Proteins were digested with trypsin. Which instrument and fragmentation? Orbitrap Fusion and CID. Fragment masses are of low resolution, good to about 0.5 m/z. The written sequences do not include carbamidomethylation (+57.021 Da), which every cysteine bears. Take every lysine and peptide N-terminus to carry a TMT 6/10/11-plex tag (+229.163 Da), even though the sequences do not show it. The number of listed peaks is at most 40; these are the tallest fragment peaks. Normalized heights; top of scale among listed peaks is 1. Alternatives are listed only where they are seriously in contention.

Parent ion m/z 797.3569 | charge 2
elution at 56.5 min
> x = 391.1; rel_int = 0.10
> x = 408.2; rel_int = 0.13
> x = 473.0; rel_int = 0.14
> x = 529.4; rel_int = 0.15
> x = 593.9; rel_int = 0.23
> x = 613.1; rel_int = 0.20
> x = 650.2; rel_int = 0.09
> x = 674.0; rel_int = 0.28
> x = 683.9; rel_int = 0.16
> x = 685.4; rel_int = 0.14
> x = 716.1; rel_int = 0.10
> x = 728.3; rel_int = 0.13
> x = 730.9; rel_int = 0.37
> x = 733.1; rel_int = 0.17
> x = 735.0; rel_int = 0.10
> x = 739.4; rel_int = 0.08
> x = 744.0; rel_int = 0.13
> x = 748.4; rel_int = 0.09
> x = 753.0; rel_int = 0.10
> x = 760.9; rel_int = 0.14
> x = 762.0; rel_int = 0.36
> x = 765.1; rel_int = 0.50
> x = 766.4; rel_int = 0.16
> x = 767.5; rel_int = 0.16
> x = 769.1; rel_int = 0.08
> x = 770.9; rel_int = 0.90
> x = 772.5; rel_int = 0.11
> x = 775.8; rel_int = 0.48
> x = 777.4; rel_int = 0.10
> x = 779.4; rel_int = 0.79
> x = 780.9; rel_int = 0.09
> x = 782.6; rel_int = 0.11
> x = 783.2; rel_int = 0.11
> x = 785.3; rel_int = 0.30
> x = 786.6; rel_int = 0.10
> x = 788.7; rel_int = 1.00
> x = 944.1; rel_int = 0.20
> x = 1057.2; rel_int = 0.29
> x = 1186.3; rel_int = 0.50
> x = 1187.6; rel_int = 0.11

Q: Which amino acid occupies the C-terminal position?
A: That is aspartate (D).

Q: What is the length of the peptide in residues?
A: Length: 11 residues.

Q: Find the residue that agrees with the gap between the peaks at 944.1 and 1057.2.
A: Gap 113.1: leucine or isoleucine (L/I), residue mass 113.1.

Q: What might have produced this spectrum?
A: HFVDSELECND, probability 99%

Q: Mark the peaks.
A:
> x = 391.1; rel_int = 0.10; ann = none
> x = 408.2; rel_int = 0.13; ann = b(5)^2 or y(3)
> x = 473.0; rel_int = 0.14; ann = none
> x = 529.4; rel_int = 0.15; ann = none
> x = 593.9; rel_int = 0.23; ann = none
> x = 613.1; rel_int = 0.20; ann = b(3)
> x = 650.2; rel_int = 0.09; ann = y(5)
> x = 674.0; rel_int = 0.28; ann = none
> x = 683.9; rel_int = 0.16; ann = none
> x = 685.4; rel_int = 0.14; ann = none
> x = 716.1; rel_int = 0.10; ann = none
> x = 728.3; rel_int = 0.13; ann = b(4)
> x = 730.9; rel_int = 0.37; ann = b(10)^2
> x = 733.1; rel_int = 0.17; ann = none
> x = 735.0; rel_int = 0.10; ann = none
> x = 739.4; rel_int = 0.08; ann = none
> x = 744.0; rel_int = 0.13; ann = none
> x = 748.4; rel_int = 0.09; ann = none
> x = 753.0; rel_int = 0.10; ann = none
> x = 760.9; rel_int = 0.14; ann = none
> x = 762.0; rel_int = 0.36; ann = none
> x = 765.1; rel_int = 0.50; ann = none
> x = 766.4; rel_int = 0.16; ann = none
> x = 767.5; rel_int = 0.16; ann = none
> x = 769.1; rel_int = 0.08; ann = none
> x = 770.9; rel_int = 0.90; ann = none
> x = 772.5; rel_int = 0.11; ann = none
> x = 775.8; rel_int = 0.48; ann = none
> x = 777.4; rel_int = 0.10; ann = none
> x = 779.4; rel_int = 0.79; ann = y(6)
> x = 780.9; rel_int = 0.09; ann = none
> x = 782.6; rel_int = 0.11; ann = none
> x = 783.2; rel_int = 0.11; ann = none
> x = 785.3; rel_int = 0.30; ann = none
> x = 786.6; rel_int = 0.10; ann = none
> x = 788.7; rel_int = 1.00; ann = none
> x = 944.1; rel_int = 0.20; ann = b(6)
> x = 1057.2; rel_int = 0.29; ann = b(7)
> x = 1186.3; rel_int = 0.50; ann = b(8)
> x = 1187.6; rel_int = 0.11; ann = none